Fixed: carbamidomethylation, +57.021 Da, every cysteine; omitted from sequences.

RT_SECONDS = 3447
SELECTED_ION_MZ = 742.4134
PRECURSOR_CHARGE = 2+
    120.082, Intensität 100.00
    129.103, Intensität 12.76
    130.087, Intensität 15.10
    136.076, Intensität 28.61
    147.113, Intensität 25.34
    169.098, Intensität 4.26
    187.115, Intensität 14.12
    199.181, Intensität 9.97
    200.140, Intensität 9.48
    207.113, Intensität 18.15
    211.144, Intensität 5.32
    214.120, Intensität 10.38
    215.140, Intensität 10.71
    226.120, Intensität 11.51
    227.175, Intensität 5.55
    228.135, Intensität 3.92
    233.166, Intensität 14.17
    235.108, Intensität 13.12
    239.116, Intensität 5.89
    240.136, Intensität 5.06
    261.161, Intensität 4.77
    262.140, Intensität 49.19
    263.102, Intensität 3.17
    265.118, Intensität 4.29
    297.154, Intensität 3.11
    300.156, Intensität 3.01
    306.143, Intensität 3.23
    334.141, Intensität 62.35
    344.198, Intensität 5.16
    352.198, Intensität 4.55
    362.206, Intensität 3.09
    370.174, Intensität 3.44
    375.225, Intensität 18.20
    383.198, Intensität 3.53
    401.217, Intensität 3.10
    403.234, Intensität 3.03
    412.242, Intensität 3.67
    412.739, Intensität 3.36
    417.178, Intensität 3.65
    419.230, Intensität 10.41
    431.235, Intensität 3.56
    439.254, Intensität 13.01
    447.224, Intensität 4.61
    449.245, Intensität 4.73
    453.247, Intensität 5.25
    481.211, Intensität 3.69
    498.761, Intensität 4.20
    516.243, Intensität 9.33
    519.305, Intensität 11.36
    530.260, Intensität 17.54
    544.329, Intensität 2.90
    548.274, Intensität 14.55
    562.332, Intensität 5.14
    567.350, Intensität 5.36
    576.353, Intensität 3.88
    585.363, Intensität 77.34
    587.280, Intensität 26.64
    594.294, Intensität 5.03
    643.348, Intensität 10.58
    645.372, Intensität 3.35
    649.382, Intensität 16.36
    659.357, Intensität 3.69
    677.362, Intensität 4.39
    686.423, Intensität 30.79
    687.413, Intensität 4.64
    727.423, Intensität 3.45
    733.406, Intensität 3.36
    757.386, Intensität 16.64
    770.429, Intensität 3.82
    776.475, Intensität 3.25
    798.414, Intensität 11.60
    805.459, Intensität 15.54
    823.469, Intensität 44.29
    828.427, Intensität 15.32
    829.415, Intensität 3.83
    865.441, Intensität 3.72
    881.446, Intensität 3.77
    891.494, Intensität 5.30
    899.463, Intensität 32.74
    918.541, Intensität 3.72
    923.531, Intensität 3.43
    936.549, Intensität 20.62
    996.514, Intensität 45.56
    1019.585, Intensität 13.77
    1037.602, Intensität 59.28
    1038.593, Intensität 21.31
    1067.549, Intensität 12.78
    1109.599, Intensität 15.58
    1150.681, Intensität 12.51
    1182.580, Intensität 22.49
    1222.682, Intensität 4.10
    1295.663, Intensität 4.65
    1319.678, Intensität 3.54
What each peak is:
120.082  imm(F)
129.103  y(1)-H2O
130.087  y(1)-NH3
147.113  y(1)
199.181  int(LI-CO)
211.144  int(PL)
215.140  int(IT)
227.175  int(LI)
233.166  int(FI-CO)
235.108  int(DF-CO)
239.116  int(HT)
261.161  int(FI)
262.140  y(2)
263.102  int(DF)
306.143  a(3)
334.141  b(3)
344.198  int(FIT-H2O)
352.198  int(TLH)
362.206  int(FIT)
375.225  y(3)
403.234  y(7)-H2O^2
412.242  y(7)^2
419.230  a(4)
439.254  int(PLID)
447.224  b(4)
453.247  int(TLHT)
498.761  b(9)^2
519.305  y(9)^2
530.260  b(5)-H2O
548.274  b(5)
567.350  y(5)-H2O
585.363  y(5)
643.348  b(6)-H2O
649.382  y(11)^2
733.406  precursor-H2O^2
798.414  b(7)
805.459  y(7)-H2O
823.469  y(7)
881.446  b(8)-H2O
899.463  b(8)
918.541  y(8)-H2O
936.549  y(8)
996.514  b(9)
1019.585  y(9)-H2O
1037.602  y(9)
1109.599  b(10)
1150.681  y(10)
1222.682  b(11)
Proposed peptides:
1. ADFITLHTPLIDK | 99%
Mods: none; Formula: C69H110N16O20; Calculated mass: 1482.8082 Da; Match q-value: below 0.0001; Protein match: D-3-phosphoglycerate dehydrogenase (serA-1, Q57BJ5); Residues whose order the peaks leave open: A1-D2

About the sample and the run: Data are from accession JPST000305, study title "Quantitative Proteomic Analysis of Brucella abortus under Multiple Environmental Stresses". The material is from Brucella abortus. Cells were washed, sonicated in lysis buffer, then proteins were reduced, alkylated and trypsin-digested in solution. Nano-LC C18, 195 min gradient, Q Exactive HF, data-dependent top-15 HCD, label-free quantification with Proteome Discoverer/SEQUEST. Conditions of this sample: strain: 104-M; material: cells. Protein digestion was performed with trypsin.